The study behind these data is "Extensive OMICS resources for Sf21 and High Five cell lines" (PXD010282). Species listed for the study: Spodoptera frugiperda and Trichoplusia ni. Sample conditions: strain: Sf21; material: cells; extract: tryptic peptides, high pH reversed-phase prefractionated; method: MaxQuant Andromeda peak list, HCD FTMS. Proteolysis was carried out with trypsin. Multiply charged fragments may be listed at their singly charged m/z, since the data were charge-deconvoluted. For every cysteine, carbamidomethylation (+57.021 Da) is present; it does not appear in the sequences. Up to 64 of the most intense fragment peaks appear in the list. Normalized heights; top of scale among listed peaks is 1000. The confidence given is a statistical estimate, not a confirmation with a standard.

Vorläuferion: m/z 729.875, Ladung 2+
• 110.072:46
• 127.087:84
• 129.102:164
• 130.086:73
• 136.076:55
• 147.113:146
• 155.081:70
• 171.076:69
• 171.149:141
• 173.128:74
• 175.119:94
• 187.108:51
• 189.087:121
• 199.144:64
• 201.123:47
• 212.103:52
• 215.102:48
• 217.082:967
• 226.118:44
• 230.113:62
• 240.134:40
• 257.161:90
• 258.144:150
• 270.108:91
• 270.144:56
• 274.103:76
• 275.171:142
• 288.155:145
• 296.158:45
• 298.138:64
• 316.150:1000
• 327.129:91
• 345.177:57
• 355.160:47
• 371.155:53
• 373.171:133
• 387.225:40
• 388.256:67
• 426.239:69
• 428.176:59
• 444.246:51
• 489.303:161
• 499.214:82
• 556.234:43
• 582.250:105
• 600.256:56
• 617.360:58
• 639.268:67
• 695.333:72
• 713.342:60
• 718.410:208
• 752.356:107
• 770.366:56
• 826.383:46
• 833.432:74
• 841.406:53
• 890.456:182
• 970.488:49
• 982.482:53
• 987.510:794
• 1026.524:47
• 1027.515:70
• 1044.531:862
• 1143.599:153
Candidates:
- TDVVGPGDTQTIQK (secure, 99%)
PTMs: none
Theoretical neutral mass: 1457.7362 Da
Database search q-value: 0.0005
Order taken from the database: T1-D2
Peak labels: b3 at 316.150; b2 at 217.082; y10 at 1044.531; y9 at 987.510; y6 at 718.410; y8 at 890.456; y1-18 at 129.102; y4 at 489.303; y11 at 1143.599; y2-17 at 258.144; y1 at 147.113; a3 at 288.155; y2 at 275.171; int. VV-28 at 171.149; a2 at 189.087; int. PGD at 270.108; int. GPGD at 327.129; y2-18 at 257.161; int. GP-28 at 127.087; int. PGDTQ at 499.214; int. GDT at 274.103; y7 at 833.432; y1-17 at 130.086; int. GP at 155.081; y3 at 388.256; b3-18 at 298.138; int. VV at 199.144; int. TQ at 230.113; y5 at 617.360; int. PGDT at 371.155; int. GPG at 212.103; int. TQTI at 444.246; int. DV-28 at 187.108; y9-17 at 970.488; int. DV at 215.102; y10-18 at 1026.524